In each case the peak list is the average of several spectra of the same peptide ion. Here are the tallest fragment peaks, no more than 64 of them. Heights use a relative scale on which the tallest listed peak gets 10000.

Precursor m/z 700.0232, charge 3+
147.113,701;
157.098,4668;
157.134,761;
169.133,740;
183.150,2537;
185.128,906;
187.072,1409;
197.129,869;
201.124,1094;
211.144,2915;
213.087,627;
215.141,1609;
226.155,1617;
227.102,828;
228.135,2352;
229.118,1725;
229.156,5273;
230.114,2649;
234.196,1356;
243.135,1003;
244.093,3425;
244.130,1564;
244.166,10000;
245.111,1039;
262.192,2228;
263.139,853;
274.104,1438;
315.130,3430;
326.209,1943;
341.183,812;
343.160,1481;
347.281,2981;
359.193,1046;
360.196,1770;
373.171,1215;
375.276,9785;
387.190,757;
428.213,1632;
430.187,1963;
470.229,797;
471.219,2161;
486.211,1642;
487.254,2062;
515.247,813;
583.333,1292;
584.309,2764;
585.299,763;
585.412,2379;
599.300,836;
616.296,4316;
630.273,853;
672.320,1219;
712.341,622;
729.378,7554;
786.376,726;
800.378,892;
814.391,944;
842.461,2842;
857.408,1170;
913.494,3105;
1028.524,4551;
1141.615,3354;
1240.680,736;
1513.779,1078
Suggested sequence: IAD[+43.9898]QISDAVLDAILEQDPK
Estimated confidence: firm
Mods: carboxylation on D3
Monoisotopic mass: 2097.0477 Da
Organism: Escherichia coli
Order not fixed by the main ion series: I1-A2, D3-I5, D7-A8
Annotated peaks:
ion	m/z
y1+	147.113
y2+	244.166
y3+	359.193
y4+	487.254
y4++	244.130
y5+	616.296
y6+	729.378
y7+	842.461
y8+	913.494
y9+	1028.524
y10+	1141.615
y11+	1240.680
y14+	1513.779
b2+	185.128
b6+	672.320
y2-H2O+	226.155
y3-H2O+	341.183
y4-NH3+	470.229
a2+	157.134
SDA internal	274.104
SDAV internal	373.171
ISDA internal	387.190

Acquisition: This one is from Escherichia coli. Fragmentation mode: HCD.